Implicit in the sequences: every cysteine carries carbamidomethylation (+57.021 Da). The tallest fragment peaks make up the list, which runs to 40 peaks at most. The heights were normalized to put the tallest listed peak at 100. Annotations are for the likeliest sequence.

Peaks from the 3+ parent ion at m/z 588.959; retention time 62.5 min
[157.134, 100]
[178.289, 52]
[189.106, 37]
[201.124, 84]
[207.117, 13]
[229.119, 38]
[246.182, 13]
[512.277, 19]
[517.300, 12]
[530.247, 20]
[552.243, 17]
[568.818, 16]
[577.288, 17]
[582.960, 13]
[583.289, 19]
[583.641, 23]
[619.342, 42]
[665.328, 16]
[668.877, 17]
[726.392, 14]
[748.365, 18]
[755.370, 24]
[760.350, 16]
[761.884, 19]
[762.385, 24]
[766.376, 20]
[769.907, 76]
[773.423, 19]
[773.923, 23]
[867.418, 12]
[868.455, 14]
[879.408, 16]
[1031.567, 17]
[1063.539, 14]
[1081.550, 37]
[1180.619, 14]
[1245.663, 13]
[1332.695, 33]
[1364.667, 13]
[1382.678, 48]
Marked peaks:
246.182,y2+
755.370,y6+
868.455,y7+
552.243,b5+
665.328,b6+
766.376,b7+
760.350,b13++
748.365,b7-H2O+
879.408,b8-H2O+
582.960,precursor-H2O+++
583.289,precursor-NH3+++
Peptide call: S[Formyl]AEHVLTMLNEHEVK (0.40); else [Formyl]-SAEHVLTMLNEHEVK (0.25); else other (0.35)
The fragments leave the site open.

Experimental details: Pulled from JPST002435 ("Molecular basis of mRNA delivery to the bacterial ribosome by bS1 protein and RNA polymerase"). Sample species: Escherichia coli. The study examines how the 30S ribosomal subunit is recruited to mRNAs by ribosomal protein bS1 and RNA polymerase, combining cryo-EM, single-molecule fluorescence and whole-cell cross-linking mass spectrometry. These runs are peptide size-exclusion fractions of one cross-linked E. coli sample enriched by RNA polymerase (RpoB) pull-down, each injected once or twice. The sample: fraction: peptide SEC fraction 9. enzyme=trypsin. Instrument: Orbitrap Fusion Lumos; fragmentation: HCD.